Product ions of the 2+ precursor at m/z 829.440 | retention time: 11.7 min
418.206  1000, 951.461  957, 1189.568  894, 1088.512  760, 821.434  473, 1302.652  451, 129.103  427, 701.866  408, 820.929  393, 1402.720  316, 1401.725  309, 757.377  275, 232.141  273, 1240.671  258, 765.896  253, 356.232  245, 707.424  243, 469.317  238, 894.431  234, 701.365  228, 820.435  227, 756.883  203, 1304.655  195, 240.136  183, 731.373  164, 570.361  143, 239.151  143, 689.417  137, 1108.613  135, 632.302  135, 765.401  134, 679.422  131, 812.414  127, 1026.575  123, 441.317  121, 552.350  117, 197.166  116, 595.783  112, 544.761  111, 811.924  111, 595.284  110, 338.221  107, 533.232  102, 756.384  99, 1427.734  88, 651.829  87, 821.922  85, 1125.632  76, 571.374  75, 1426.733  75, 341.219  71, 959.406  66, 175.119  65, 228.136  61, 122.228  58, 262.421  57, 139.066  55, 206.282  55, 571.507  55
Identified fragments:
175.119 y1 +R
232.141 y2 +G
418.206 y4 +GE
533.232 y5 +D
632.302 y6 +V
731.373 y7 +V
894.431 y8 +Y
951.461 y9 +G
1088.512 y10 +H
544.761 y10(2+)
1189.568 y11 +T
595.284 y11(2+)
1302.652 y12 +L
651.829 y12(2+)
1401.725 y13 +V
701.365 y13(2+)
765.401 y14(2+) +Q
356.232 b3 +KQV
469.317 b4 +L
570.361 b5 +T
707.424 b6 +H
1026.575 b9 +GYV
1125.632 b10 +V
1240.671 b11 +D
1426.733 b13 +GE
756.384 y14-18(2+)
756.883 y14-17(2+)
239.151 b2-18
240.136 b2-17
338.221 b3-18
552.350 b5-18
689.417 b6-18
1108.613 b10-17
441.317 a4
820.435 precursor-18(2+)
820.929 precursor-17(2+)
228.136 internal-QV
341.219 internal-QVL
595.783 y11(2+)+i
821.434 precursor-17(2+)+i
1402.720 y13+i
1427.734 b13+i
Proposed sequence: KQVLTHGYVVDGEGR (confidence 99%)
Mods: none; Calculated monoisotopic mass: 1656.8584 Da; Bonds covered: 13 of 14; Observed mass: 1656.865 Da

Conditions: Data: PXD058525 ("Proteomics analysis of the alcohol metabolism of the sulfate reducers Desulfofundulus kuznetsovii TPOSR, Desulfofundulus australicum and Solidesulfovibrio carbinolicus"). Conditions of this sample: material: cells; genotype: wild type; treatment: electron donor: ethanol; dose: 20 mM; medium: sulfate basal medium with cobalt and vitamin B12; time: mid-exponential phase. The digestion used trypsin. Tandem mass spectra were obtained on Orbitrap Exploris 480 by means of HCD fragmentation.